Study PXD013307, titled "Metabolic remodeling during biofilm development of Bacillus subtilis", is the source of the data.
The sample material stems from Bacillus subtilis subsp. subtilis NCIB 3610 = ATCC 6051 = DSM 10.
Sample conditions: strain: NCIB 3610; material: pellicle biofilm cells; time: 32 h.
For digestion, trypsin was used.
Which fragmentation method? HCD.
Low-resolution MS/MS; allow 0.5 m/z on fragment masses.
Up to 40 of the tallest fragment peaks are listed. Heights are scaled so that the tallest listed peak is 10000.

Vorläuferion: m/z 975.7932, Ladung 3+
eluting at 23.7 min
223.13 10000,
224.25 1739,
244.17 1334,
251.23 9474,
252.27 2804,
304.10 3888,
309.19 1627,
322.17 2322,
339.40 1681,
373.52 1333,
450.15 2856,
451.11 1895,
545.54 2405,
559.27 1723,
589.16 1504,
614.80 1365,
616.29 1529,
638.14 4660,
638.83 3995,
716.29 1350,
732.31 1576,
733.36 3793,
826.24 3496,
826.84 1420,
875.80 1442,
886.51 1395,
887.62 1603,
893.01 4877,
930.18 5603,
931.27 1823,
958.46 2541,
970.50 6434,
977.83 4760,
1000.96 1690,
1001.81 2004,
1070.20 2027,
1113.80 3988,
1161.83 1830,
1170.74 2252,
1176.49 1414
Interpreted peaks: {"y5": 616.29, "y6++": 373.52, "y10": 1176.49, "y18++": 1000.96, "y25+++": 930.18, "b2": 251.23, "b3": 322.17, "b4": 450.15, "b16++": 875.80, "b3-H2O": 304.10, "a2": 223.13, "a5": 559.27, "b15++ or y22+++": 826.24}
Best match: HLAQHNSHGYTFAADVSSQEETSPRR
Confidence: probable, 90%
Molecular formula: C123H185N41O43
Monoisotopic mass: 2924.3550 Da
Error: +0.9 ppm
Intensity explained: 41%
Bond coverage: 8 of 25
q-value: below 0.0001
From protein: Isochorismate synthase DhbC (dhbC, P45744)
Protein positions: 168-193
Organism: Bacillus subtilis
Neutral mass: 2924.358 Da